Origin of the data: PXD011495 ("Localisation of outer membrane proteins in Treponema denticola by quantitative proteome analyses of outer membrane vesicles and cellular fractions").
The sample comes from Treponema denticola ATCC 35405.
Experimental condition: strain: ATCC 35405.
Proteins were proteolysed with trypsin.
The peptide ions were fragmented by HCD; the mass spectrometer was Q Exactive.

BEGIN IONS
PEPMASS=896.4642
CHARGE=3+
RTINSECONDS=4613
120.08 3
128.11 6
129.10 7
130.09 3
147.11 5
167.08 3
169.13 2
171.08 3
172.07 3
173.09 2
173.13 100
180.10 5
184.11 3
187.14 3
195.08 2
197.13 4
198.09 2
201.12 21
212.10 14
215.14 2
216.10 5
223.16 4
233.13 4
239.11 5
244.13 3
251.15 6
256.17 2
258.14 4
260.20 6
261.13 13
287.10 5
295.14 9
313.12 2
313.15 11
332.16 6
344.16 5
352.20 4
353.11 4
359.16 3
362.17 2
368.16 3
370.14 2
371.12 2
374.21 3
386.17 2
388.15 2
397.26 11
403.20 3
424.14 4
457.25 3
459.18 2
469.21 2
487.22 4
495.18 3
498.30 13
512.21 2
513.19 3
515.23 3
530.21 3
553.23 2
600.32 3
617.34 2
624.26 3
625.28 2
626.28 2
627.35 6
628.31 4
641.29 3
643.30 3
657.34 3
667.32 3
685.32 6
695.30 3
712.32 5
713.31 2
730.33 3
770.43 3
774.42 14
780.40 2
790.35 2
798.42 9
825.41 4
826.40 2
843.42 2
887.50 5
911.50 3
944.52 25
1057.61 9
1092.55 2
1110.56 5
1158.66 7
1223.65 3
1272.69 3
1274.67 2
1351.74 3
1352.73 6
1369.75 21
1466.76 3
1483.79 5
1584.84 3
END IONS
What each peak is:
147.11	y1 +K
260.20	y2 +I
397.26	y3 +H
498.30	y4 +T
627.35	y5 +E
774.42	y6 +F
887.50	y7 +L
944.52	y8 +G
1057.61	y9 +L
1158.66	y10 +T
1272.69	y11 +N
1369.75	y12 +P
1483.79	y13 +N
1584.84	y14 +T
201.12	b2 +TV
258.14	b3 +G
843.42	b9
129.10	y1-H2O
130.09	y1-NH3
1351.74	y12-H2O
1352.73	y12-NH3
1466.76	y13-NH3
469.21	b5-H2O
641.29	b7-H2O
712.32	b8-H2O
713.31	b8-NH3
825.41	b9-H2O
173.13	a2
172.07	internal GN
173.09	internal TA
184.11	internal NP-CO
187.14	internal LT-CO
197.13	internal LT-H2O
198.09	internal TN-H2O
212.10	internal NP
215.14	internal LT
216.10	internal TN
223.16	internal HI-CO
233.13	internal LM[+15.9949]-CO
239.11	internal TH
244.13	internal TAA
251.15	internal HI
256.17	internal AAL
261.13	internal LM[+15.9949]
287.10	internal GND
295.14	internal TNP-H2O
313.15	internal TNP
332.16	internal ALM[+15.9949]
344.16	internal M[+15.9949]LT-H2O
352.20	internal THI
359.16	internal DTAA
362.17	internal M[+15.9949]LT
368.16	internal ETH
374.21	internal LM[+15.9949]L
386.17	internal VGND
388.15	internal GNDT
403.20	internal AALM[+15.9949]
515.23	internal FETH
120.08	imm(F)
Candidate: TVGNDTAALM[+15.9949]LTNPNTLGLFETHIK
Posterior probability: 99%
Modifications: oxidation on M10 | Elemental formula: C117H191N31O39S | Calculated mass: 2686.3636 Da | Bond coverage: 17 of 24 | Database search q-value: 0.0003 | Taxon: Treponema denticola | Measured neutral mass: 2686.371 Da | Order not fixed by the main ion series: T1-V2, N4-L9, M10-L11